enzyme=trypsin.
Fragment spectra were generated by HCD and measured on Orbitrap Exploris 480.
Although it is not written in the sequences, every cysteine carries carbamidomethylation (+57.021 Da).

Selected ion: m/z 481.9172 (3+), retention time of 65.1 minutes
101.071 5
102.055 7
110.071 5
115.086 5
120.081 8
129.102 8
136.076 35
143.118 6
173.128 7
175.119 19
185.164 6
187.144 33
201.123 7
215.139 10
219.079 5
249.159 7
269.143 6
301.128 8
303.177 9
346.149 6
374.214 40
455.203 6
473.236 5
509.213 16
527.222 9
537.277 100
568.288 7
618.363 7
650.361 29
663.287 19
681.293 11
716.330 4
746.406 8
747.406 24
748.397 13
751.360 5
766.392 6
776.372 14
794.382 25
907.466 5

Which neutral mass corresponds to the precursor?
The calculation (m/z − 1.00728) × 3 returns 1442.730 Da.

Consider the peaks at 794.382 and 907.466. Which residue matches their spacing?
The peaks are 113.084 apart, matching leucine or isoleucine (L/I) with residue mass 113.084.

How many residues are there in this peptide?
Residue count: 12.

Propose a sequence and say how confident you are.
1. EPHYPGIIYAQR (secure, 99%)

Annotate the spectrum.
101.071 imm(Q) | 102.055 a1 | 110.071 imm(H) | 136.076 imm(Y) | 175.119 y1 | 269.143 y4(2+) | 301.128 int HY | 303.177 y2 | 346.149 b3-H2O | 374.214 y3 | 455.203 int HYPG | 509.213 b4-H2O | 527.222 b4 | 537.277 y4 | 650.361 y5 | 663.287 b6-H2O | 681.293 b6 | 766.392 a7 | 776.372 b7-H2O | 794.382 b7 | 907.466 b8

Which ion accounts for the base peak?
The peak at m/z 537.277 comes from y4, that is, the last 4 residues (YAQR), charge 1+.

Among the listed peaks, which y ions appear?
y1, y2, y3, y4 and y5.

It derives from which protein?
Pyruvate kinase (ttuE, Q1MBY2, Rhizobium johnstonii), residues 336 to 347; it is shared, with other genes numbering 5.

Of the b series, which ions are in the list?
b4, b6, b7 and b8.